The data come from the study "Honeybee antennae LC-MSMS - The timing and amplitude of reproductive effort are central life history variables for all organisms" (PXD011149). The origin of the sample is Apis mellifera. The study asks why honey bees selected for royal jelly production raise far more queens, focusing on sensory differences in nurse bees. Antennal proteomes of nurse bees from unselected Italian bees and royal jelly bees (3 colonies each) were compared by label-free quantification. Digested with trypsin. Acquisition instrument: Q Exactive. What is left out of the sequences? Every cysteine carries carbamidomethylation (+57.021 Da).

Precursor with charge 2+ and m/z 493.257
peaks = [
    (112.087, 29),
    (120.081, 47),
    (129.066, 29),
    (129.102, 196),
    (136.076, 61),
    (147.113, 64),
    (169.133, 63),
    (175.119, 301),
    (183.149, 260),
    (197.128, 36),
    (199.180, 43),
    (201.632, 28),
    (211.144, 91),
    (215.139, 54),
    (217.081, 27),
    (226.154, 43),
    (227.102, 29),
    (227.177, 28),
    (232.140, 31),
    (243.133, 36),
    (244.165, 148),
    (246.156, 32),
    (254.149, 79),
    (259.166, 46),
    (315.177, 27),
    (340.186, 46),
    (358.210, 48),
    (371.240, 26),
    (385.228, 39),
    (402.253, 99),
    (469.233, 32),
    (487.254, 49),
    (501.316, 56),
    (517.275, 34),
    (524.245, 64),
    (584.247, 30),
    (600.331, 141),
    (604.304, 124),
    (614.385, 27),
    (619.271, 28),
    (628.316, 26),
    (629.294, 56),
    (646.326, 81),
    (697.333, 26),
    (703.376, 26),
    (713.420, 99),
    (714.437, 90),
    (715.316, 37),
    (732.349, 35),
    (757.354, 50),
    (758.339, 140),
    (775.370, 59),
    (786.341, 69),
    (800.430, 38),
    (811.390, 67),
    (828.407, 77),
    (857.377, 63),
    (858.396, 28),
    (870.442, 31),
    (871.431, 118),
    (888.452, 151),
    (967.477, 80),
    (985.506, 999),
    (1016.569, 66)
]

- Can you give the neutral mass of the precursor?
  984.499 Da, i.e. (m/z − 1.00728) × 2.

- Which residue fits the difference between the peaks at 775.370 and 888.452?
  The match is leucine or isoleucine (L/I): gap 113.082, residue mass 113.084.

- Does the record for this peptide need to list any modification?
  No modification to report.

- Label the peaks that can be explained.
  y1 = 175.12 | y3 = 402.25 | y4 = 517.28 | y5 = 646.33 | y6 = 775.37 | y7 = 888.45 | b2 = 211.14 | b3 = 340.19 | b4 = 469.23 | b5 = 584.25 | b7 = 811.39 | y3-NH3 = 385.23 | y5-H2O = 628.32 | y5-NH3 = 629.29 | y6-H2O = 757.35 | y6-NH3 = 758.34 | y7-H2O = 870.44 | y7-NH3 = 871.43 | a2 = 183.15 | precursor = 985.51 | immonium R-NH3 = 112.09

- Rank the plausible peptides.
  PLEEDARR (secure, 99%)

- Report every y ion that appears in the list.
  y1, y3, y4, y5, y6 and y7.

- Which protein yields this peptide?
  Uncharacterized protein LOC408421 (408421, A0A7M7RBU2), residues 75 to 82.